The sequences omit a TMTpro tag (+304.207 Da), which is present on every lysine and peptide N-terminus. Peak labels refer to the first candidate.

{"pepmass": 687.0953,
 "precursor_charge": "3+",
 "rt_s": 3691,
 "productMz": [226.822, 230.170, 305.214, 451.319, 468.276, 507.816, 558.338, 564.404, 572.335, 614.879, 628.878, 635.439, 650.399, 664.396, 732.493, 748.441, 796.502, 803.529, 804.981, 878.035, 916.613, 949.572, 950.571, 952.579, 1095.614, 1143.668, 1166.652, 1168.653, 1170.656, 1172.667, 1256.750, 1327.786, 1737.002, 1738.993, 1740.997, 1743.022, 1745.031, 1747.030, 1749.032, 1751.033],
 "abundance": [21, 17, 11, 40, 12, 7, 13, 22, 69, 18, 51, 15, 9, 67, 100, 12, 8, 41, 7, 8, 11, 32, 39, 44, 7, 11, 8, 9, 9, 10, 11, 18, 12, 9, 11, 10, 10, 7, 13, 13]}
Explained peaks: y1+ +K 451.319, y2+ +L 564.404, y3+ +A 635.439, y4+ +P 732.493, y5+ +A 803.529, y6+ +I 916.613, y9++ +NKE 796.502, b1+ +Y 468.276, b3++ +NK 507.816, b4+ +E 1143.668, b4++ 572.335, b5+ +I 1256.750, b5++ 628.878, b6+ +A 1327.786, b6++ 664.396, b8++ +PA 748.441, b9++ +L 804.981, cleaved tag 305.214
Suggested sequence: YNKEIAPALK
Estimated probability: 99%
PTMs: only the fixed ones; Precursor mass error: -0.9 ppm; Share of listed intensity explained: 61%; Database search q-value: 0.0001; Protein: Large ribosomal subunit protein uL5 (rplE, Q6MJ25); Residues: 8-17

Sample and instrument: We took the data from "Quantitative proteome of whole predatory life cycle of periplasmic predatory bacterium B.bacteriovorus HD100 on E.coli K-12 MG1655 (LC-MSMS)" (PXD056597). The specimen is from Bdellovibrio bacteriovorus HD100. The sample: strain: HD100 and K-12 MG1655; material: cell pellet; genotype: wild type; medium: Ca/HEPES buffer. The digest was prepared with trypsin. These spectra were measured on Orbitrap Fusion Lumos.